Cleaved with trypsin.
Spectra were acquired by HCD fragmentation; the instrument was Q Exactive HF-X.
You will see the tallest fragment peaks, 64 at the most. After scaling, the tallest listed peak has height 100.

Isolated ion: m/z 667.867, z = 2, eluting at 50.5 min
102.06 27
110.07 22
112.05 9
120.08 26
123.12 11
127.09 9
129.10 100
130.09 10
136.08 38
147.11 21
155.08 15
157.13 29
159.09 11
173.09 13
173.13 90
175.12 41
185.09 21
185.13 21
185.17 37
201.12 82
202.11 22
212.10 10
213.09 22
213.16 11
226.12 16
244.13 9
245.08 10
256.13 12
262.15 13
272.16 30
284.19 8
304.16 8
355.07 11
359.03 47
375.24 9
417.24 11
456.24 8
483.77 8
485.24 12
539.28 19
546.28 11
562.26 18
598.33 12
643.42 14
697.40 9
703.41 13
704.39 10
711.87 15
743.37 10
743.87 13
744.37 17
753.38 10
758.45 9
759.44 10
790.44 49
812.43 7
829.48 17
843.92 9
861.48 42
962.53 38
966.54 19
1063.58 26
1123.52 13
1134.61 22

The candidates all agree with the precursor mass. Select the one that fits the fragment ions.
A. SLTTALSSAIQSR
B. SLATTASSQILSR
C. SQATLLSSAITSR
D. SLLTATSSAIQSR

SLATTASSQILSR, candidate B. Matching the b and y ions to the spectrum gives 5 for A, 11 for B, 2 for C and 4 for D.

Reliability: near certain, 99%
Peak labels: a2 at 173.13; b2 at 201.12; y7 at 790.44; y8 at 861.48; y1 at 175.12; y9 at 962.53; b3 at 272.16; y10 at 1063.58; y11 at 1134.61; y6 at 703.41; y2 at 262.15; y3 at 375.24; b5-H2O at 456.24